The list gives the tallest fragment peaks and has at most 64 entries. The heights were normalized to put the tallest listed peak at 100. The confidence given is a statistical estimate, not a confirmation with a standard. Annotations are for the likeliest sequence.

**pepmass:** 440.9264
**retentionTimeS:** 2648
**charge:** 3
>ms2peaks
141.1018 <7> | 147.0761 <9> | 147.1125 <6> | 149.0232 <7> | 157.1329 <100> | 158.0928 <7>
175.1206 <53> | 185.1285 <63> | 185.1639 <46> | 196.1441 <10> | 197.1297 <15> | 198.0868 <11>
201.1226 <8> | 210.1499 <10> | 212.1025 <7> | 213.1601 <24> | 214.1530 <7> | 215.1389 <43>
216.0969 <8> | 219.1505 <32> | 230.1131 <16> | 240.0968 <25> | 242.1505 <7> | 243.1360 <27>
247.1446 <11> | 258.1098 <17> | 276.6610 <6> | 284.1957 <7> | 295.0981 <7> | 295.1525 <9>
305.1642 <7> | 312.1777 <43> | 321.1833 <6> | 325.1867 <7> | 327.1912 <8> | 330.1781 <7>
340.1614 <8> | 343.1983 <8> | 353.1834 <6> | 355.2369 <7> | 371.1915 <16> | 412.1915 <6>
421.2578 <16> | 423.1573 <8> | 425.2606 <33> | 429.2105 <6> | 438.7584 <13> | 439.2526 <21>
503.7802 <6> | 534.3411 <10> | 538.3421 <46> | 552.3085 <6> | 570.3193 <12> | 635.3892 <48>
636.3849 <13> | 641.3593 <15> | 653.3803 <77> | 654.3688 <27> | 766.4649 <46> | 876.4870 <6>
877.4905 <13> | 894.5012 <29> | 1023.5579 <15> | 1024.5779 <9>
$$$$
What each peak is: 175.1206 -> y1 +R | 312.1777 -> y2 +H | 425.2606 -> y3 +I | 538.3421 -> y4 +L | 653.3803 -> y5 +D | 327.1912 -> y5(2+) | 766.4649 -> y6 +I | 894.5012 -> y7 +Q | 1023.5579 -> y8 +E | 185.1285 -> b2 +LA | 158.0928 -> y1-NH3 | 295.1525 -> y2-NH3 | 877.4905 -> y7-NH3 | 438.7584 -> y7-H2O(2+) | 439.2526 -> y7-NH3(2+) | 157.1329 -> a2 | 214.1530 -> internal QI-CO | 215.1389 -> internal LE-CO | 230.1131 -> internal EQ-CO | 240.0968 -> internal EQ-H2O | 242.1505 -> internal QI | 243.1360 -> internal LE | 258.1098 -> internal EQ | 353.1834 -> internal LEQ-H2O | 371.1915 -> internal LEQ
Peptide matches:
* LALEQIDLIHR (prob. 99%)
Chemical formula: C59H101N17O17
Calculated monoisotopic mass: 1319.7561 Da
Cleavages seen: 9 of 10
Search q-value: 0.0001
Source protein: Dipeptidase 3 (DPEP3, Q9H4B8)
Protein positions: 156-166
Measured neutral mass: 1319.757 Da
Order not shown by the fragments: L1-A2

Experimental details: The specimen is from Homo sapiens. Ejaculate split; centrifugation separated seminal plasma and PBS-washed spermatozoa. SDS lysis, 1D-gel concentration, in-gel trypsin digestion. Nano-LC (Ultimate 3000) on a Q Exactive HF Orbitrap, label-free shotgun. The sample: material: seminal plasma; clinical group: healthy normozoospermic fertile. Proteolytic enzyme: trypsin. Run on Q Exactive HF.